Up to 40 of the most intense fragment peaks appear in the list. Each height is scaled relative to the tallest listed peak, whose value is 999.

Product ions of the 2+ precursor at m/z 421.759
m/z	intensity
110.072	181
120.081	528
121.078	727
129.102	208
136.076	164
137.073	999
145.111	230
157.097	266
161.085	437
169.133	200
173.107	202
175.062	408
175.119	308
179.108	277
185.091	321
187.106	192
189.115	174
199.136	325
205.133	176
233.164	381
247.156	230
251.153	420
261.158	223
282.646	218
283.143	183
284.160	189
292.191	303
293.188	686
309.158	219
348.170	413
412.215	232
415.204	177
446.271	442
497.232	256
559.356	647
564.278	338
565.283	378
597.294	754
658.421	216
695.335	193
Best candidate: SPVIGTLR, secure, 98%
PTMs: none
Formula: C37H67N11O11
Intensity explained: 18%
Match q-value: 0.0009
Species: Physcomitrium patens
Measured neutral mass: 841.503 Da
Order not fixed by the main ion series: S1-P2, G5-L7
Peak labels:
110.072	181	?
120.081	528	?
121.078	727	?
129.102	208	?
136.076	164	?
137.073	999	?
145.111	230	?
157.097	266	a2
161.085	437	?
169.133	200	?
173.107	202	?
175.062	408	?
175.119	308	y1
179.108	277	?
185.091	321	b2
187.106	192	?
189.115	174	?
199.136	325	?
205.133	176	?
233.164	381	?
247.156	230	?
251.153	420	?
261.158	223	?
282.646	218	?
283.143	183	?
284.160	189	b3
292.191	303	?
293.188	686	?
309.158	219	?
348.170	413	?
412.215	232	?
415.204	177	?
446.271	442	y4
497.232	256	?
559.356	647	y5
564.278	338	?
565.283	378	?
597.294	754	?
658.421	216	y6
695.335	193	?

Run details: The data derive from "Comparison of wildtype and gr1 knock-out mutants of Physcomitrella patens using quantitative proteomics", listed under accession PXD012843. The material is from Physcomitrium patens. For digestion, trypsin was used. MS2 spectra: HCD, acquired on Q Exactive.